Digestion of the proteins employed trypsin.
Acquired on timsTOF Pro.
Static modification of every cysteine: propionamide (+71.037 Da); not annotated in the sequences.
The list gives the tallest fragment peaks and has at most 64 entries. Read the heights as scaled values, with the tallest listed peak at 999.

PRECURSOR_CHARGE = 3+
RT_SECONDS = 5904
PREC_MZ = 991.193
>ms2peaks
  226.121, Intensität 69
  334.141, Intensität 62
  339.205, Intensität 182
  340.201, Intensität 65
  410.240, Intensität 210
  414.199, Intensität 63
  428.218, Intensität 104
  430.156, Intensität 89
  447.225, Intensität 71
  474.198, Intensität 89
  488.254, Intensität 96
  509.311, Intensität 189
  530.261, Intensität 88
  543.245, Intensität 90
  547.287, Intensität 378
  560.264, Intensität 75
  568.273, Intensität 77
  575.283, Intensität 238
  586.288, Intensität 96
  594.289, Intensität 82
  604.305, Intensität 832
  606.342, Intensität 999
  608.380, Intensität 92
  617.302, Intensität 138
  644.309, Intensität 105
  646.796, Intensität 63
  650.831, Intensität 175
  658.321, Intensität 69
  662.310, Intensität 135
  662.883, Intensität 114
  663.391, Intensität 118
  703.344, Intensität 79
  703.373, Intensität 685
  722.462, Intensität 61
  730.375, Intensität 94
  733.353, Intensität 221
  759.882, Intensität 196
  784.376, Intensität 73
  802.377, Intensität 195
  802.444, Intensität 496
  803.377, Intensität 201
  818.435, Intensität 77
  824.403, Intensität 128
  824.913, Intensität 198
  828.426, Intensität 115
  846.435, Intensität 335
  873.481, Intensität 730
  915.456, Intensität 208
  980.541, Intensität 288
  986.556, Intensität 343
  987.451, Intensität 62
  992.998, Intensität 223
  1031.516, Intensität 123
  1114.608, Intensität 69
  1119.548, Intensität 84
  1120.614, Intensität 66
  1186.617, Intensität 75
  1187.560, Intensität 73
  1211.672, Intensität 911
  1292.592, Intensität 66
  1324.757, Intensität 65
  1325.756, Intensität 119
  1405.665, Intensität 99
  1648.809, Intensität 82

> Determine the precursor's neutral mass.
2970.557 Da, calculated as (m/z − 1.00728) × 3.

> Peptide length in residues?
29 residues long.

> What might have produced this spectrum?
LQDAFSALGQSCLLELPQIAVVGGQSAGK (99%)

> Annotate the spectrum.
547.287 y6, 604.305 y7, 703.373 y8, 802.444 y9, 873.481 y10, 986.556 y11, 1114.608 y12, 1211.672 y13, 606.342 y13^2, 1324.757 y14, 662.883 y14^2, 428.218 b4, 575.283 b5, 662.310 b6, 733.353 b7, 846.435 b8, 1031.516 b10, 1292.592 b12, 1405.665 b13, 530.261 y6-NH3, 586.288 y7-H2O, 644.309 b6-H2O, 828.426 b8-H2O, 818.435 a8, 226.121 internal PQ, 334.141 internal DAF, 339.205 internal LPQ, 410.240 internal PQIA, 488.254 internal SCLL, 509.311 internal PQIAV, 608.380 internal PQIAVV